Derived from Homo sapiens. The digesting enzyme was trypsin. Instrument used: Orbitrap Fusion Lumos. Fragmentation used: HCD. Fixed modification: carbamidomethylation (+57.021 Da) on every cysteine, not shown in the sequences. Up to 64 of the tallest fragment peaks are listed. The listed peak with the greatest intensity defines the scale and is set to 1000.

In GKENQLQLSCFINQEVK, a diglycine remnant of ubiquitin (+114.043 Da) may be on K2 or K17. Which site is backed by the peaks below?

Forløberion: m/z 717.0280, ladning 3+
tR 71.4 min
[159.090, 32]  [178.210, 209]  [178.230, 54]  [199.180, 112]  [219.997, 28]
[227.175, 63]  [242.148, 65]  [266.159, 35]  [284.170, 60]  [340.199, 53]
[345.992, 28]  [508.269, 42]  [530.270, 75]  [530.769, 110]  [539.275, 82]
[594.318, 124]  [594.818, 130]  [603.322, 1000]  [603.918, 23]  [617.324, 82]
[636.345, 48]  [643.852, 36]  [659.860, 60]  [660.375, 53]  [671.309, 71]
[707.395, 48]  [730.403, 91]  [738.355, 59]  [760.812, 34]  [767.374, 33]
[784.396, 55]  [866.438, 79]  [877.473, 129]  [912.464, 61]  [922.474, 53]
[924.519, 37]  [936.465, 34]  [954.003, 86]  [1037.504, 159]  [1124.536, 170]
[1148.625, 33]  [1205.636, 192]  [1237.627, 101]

The site is K2, that is, GK(gg)ENQLQLSCFINQEVK. The signal assigned to y7+ at 877.473, y9+ at 1124.536 and y10+ at 1237.627 is compatible with K2 and not with K17.

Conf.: secure, 99%
Identified fragments: 617.324 (y5+), 671.309 (b5+), 730.403 (y6+), 767.374 (b6-NH3+), 784.396 (b6+), 877.473 (y7+), 912.464 (b7+), 1037.504 (y8+), 1124.536 (y9+), 1237.627 (y10+)